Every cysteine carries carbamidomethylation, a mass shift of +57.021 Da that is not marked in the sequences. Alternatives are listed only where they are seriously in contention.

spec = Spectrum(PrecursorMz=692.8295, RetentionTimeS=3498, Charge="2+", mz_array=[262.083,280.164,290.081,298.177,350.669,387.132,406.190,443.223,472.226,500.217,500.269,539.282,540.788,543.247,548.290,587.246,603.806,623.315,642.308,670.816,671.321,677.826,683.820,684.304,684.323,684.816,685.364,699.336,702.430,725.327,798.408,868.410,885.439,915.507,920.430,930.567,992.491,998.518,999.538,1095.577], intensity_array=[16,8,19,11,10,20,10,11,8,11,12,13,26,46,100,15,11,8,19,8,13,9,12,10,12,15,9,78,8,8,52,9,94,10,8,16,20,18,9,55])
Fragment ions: {"y3 +ACR": 406.19, "y4 +H": 543.25, "y5 +V": 642.31, "y6 +G": 699.34, "y7 +V": 798.41, "y8 +S": 885.44, "y8(2+)": 443.22, "y9 +L": 998.52, "y10 +P": 1095.58, "y10(2+)": 548.29, "b2 +CE": 290.08, "b3 +P": 387.13, "b4 +L": 500.22, "b5 +S": 587.25, "y8-NH3": 868.41, "y10-H2O(2+)": 539.28, "y11-H2O(2+)": 603.81, "b7-H2O": 725.33, "a2": 262.08, "a4": 472.23, "precursor-H2O(2+)": 683.82, "precursor-NH3(2+)": 684.30, "int PLS-H2O": 280.16, "int PLS": 298.18, "precursor-H2O(2+) iso1": 684.32}
Assignment: CEPLSVGVHACR - 99%
Modified residues: only the fixed ones; Molecular formula: C56H93N19O18S2; Precursor mass error: +4.1 ppm; Intensity explained: 78%; Backbone bonds with an ion: 8 of 11; Termini: one end was not made by the enzyme

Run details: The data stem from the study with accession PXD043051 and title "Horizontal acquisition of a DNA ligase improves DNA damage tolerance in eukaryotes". The biological material was derived from Adineta vaga. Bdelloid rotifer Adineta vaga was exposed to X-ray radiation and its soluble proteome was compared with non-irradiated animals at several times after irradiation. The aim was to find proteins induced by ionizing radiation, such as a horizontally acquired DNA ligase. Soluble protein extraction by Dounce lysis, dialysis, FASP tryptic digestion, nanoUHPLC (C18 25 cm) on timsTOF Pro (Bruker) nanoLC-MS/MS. Conditions of this sample: material: whole animal soluble protein extract. For digestion, trypsin was used. Instrument used: timsTOF Pro.